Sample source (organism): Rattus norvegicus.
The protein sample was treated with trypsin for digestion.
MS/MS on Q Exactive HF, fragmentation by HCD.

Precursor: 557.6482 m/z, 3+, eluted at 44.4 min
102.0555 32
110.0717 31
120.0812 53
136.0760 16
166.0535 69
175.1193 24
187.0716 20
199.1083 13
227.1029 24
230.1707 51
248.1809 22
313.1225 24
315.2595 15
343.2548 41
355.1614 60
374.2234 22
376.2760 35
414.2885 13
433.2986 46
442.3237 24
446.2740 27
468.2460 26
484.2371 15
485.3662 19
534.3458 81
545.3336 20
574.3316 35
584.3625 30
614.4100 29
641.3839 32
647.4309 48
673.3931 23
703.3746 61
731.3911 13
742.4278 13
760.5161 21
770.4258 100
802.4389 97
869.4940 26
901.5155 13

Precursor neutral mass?
It is 1669.923 Da, since (m/z − 1.00728) × 3 gives that value.

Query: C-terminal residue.
Arginine (R).

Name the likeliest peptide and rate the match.
#1 (+229.16)-GSPLGEVVEQGLTR: 0.99

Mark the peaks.
mz,ion
175.1193,y(1) +R
446.2740,y(4) +GLT
574.3316,y(5) +Q
703.3746,y(6) +E
802.4389,y(7) +V
901.5155,y(8) +V
374.2234,b(2) +(+229.16)-GS
584.3625,b(4) +PL
641.3839,b(5) +G
770.4258,b(6) +E
869.4940,b(7) +V
742.4278,a(6)
102.0555,immonium E
230.1707,whole tag